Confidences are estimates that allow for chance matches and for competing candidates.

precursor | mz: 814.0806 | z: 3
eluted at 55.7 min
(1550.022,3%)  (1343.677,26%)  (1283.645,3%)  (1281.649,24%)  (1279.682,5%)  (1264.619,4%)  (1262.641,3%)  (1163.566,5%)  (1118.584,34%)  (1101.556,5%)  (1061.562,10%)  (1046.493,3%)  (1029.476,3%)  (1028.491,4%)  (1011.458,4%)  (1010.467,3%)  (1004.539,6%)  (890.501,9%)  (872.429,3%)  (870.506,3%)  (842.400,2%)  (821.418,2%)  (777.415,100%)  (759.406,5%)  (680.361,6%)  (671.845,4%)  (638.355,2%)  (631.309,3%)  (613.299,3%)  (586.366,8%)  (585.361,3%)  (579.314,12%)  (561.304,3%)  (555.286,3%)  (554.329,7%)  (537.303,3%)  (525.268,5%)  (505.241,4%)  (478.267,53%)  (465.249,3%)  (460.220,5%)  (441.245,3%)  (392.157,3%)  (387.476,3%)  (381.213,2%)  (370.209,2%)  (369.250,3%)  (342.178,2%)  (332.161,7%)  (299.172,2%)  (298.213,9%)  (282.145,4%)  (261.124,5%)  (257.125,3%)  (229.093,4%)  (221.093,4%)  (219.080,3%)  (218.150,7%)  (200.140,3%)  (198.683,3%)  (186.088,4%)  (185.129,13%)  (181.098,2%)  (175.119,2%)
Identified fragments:
218.150	y2 +AK
381.213	y3 +Y
478.267	y4 +P
579.314	y5 +T
680.361	y6 +T
777.415	y7 +P
890.501	y8 +L
1004.539	y9 +N
1061.562	y10 +G
1118.584	y11 +G
1281.649	y12 +Y
185.129	b2 +AI
298.213	b3 +I
369.250	b4 +A
554.329	b6 +NA
872.429	b9 +TGC(+57.02)
1046.493	b11 +SS
200.140	y2-H2O
561.304	y5-H2O
759.406	y7-H2O
1101.556	y11-NH3
1264.619	y12-NH3
537.303	b6-NH3
638.355	b7-NH3
1028.491	b11-H2O
1029.476	b11-NH3
186.088	AN internal
221.093	YG internal
229.093	GGN internal
257.125	ANA internal
261.124	PY internal
299.172	IAN internal
332.161	PYA internal
342.178	GGNL internal
370.209	IANA internal
392.157	YGGN internal
631.309	PTTPYA internal
Suggested sequence: AIIANATGC(+57.02)SSIYGGNLPTTPYAK 99%
Elemental formula: C107H170N28O35S | Calculated monoisotopic mass: 2439.2104 Da | Bonds covered: 17 of 23 | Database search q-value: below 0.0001 | Neutral mass: 2439.220 Da

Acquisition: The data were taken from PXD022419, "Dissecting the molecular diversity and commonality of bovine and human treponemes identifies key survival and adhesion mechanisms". Experimental condition: organism: Treponema phagedenis; material: cell pellet. Enzyme: trypsin. Measurements were performed with Q Exactive as the instrument.